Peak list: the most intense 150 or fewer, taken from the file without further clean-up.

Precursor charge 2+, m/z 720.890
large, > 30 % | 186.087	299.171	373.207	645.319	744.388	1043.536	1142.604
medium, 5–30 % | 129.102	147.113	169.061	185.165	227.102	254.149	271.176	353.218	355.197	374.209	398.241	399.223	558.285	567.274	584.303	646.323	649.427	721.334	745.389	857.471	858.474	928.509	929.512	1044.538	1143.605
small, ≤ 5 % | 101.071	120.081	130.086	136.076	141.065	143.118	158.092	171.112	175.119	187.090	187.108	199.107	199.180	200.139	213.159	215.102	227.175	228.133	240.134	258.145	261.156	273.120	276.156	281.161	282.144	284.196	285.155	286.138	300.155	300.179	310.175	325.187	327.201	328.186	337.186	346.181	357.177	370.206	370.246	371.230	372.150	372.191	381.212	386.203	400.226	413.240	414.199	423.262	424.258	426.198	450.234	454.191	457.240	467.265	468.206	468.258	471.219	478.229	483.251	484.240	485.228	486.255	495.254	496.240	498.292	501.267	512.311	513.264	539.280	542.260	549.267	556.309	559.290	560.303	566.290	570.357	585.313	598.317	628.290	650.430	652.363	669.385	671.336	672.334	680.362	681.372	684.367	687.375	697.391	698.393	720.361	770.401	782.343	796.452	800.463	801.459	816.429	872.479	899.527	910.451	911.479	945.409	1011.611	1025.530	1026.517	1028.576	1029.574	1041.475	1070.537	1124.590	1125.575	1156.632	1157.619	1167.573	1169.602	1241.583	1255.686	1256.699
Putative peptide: ANIVDAIVSGQPEK
Reliability: confident
Runners-up: none
Modified residues: none
Formula: C62H105N17O22
Matched intensity: 81%
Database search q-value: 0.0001
Ion assignments: 186.087 b2, 373.207 y3, 1043.536 y10, 299.171 b3, 744.388 y7, 1142.604 y11, 645.319 y6, 1044.538 y10 isotope, 857.471 y8, 928.509 y9, 1143.605 y11 isotope, 558.285 y5, 271.176 a3, 745.389 y7 isotope, 169.061 b2-NH3, 399.223 int(IVDA), 147.113 y1, 584.303 b6, 929.512 y9 isotope, 858.474 y8 isotope, 374.209 y3 isotope, 567.274 b6-NH3, 227.102 int(PE), 646.323 y6 isotope, 398.241 b4, 185.165 int(IV-CO), 129.102 y1-H2O, 355.197 y3-H2O, 1255.686 y12, 697.391 b7, 286.138 int(VDA), 328.186 int(IVD), 484.240 y4-NH3, 300.155 int(DAI), 200.139 int(NI-CO), 680.362 b7-NH3, 158.092 a2, 228.133 int(NI), 187.090 b2 isotope, 381.212 b4-NH3, 496.240 b5-NH3, 556.309 a6, 513.264 b5, 213.159 int(IV), 276.156 y2, 371.230 int(AIVS), 327.201 int(NIV), 483.251 y4-H2O, 199.107 int(PE-CO), 1256.699 y12 isotope, 559.290 y5 isotope, 501.267 y4, 1026.517 y10-NH3, 495.254 b5-H2O, 370.246 a4, 1025.530 y10-H2O, 258.145 y2-H2O, 273.120 int(SGQ), 101.071 imm(Q), 628.290 y6-NH3, 130.086 y1-NH3, 1125.575 y11-NH3, 284.196 int(AIV), 187.108 int(VS), 911.479 y9-NH3, 282.144 b3-NH3, 215.102 int(VD), 796.452 b8, 1124.590 y11-H2O, 281.161 b3-H2O, 566.290 b6-H2O, 400.226 int(IVDA) isotope, 698.393 b7 isotope

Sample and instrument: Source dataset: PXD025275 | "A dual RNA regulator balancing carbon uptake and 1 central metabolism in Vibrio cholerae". The material is from Vibrio cholerae O1 biovar El Tor str. N16961. Proteolysis: trypsin. How were the spectra acquired? On Q Exactive Plus, using HCD.